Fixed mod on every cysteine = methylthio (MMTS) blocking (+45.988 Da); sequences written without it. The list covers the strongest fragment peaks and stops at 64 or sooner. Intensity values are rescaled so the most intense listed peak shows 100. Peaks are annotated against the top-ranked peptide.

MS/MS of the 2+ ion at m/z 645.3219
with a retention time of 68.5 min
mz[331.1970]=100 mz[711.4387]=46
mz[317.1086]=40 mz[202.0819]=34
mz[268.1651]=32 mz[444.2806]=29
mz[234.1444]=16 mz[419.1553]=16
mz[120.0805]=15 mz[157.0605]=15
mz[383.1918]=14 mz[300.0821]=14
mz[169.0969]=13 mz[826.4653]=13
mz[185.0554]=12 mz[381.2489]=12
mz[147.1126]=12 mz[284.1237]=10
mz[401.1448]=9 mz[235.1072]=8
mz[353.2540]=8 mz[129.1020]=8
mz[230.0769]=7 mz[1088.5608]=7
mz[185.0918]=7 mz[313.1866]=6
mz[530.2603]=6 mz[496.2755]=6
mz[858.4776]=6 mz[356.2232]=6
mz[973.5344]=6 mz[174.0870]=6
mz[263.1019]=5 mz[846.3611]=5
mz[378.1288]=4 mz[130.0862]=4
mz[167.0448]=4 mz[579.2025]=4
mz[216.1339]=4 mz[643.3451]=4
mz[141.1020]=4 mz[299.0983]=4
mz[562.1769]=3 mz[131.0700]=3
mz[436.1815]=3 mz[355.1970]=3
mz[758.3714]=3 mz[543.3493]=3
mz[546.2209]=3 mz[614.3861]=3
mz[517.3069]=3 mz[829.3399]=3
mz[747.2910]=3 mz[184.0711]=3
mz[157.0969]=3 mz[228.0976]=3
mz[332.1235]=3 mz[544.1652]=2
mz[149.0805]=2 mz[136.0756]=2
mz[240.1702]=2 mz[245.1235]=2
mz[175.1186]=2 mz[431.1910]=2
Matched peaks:
- 120.08: imm. F
- 129.10: y1-H2O
- 130.09: y1-NH3
- 141.10: internal-PA-CO
- 147.11: y1
- 157.10: internal-PS-CO
- 169.10: internal-PA
- 174.09: a2
- 184.07: b2-H2O
- 185.06: b2-NH3
- 185.09: internal-PS
- 202.08: b2
- 216.13: y2-H2O
- 230.08: internal-ND
- 234.14: y2
- 235.11: internal-DF-CO
- 263.10: internal-DF
- 268.17: internal-PAV
- 284.12: internal-DPA
- 299.10: b3-H2O
- 300.08: b3-NH3
- 313.19: y3-H2O
- 317.11: b3
- 331.20: y3
- 356.22: y7++
- 378.13: internal-DFD
- 381.25: internal-PAVI
- 383.19: internal-DPAV
- 431.19: internal-FDPA
- 444.28: y4
- 543.35: y5
- 562.18: b5-NH3
- 579.20: b5
- 614.39: y6
- 711.44: y7
- 747.29: b7
- 826.47: y8
- 829.34: b8-NH3
- 846.36: b8
- 973.53: y9
- 1088.56: y10
Possible identities: {"SNDFDPAVIPSK": "almost certain"}
PTMs: none; Theoretical neutral mass: 1288.6299 Da; Precursor mass error: -0.5 ppm; Intensity explained: 83%; Cleavages seen: 10 of 11; Precursor neutral mass: 1288.629 Da; Termini: one end was not made by the enzyme

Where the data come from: The origin of the sample is Marchantia polymorpha. Protease for the digest: trypsin. Which instrument and fragmentation? Orbitrap Exploris 480 and HCD.